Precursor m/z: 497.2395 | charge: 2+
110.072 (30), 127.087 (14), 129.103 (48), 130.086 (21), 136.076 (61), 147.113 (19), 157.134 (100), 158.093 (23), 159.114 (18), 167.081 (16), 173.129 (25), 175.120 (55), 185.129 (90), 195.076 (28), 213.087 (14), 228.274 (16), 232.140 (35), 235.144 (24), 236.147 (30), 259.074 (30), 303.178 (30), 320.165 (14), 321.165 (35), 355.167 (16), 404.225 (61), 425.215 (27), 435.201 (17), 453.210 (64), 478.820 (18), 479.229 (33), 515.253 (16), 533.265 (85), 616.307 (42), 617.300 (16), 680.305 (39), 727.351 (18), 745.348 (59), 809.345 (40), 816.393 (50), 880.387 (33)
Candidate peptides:
1) LAEM[Oxidation]ETAGR - 99%
PTMs: oxidation on M4
Elemental formula: C39H68N12O16S
Theoretical neutral mass: 992.4597 Da
Mass error: +4.8 ppm
Intensity explained: 50%
Bonds covered: 8 of 8
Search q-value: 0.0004
Observed mass: 992.464 Da
Order not shown by the fragments: none
Assigned peaks:
157.134 → a2
158.093 → y1-NH3
175.120 → y1
185.129 → b2
232.140 → y2
303.178 → y3
404.225 → y4
515.253 → y5-H2O
533.265 → y5
616.307 → y6-CH4SO
680.305 → y6
745.348 → y7-CH4SO
809.345 → y7
880.387 → y8

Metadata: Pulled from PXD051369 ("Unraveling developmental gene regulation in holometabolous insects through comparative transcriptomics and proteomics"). The biological source of the sample is Bombyx mori. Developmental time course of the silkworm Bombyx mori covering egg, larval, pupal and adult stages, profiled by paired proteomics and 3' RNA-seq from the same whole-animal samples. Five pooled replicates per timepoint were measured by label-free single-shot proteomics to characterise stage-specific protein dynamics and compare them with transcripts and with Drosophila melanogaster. Sample details: material: whole animal; time: egg, freshly laid (white); stage: egg. Protease for the digest: trypsin. MS instrument: Orbitrap Exploris 480 | fragmentation: HCD.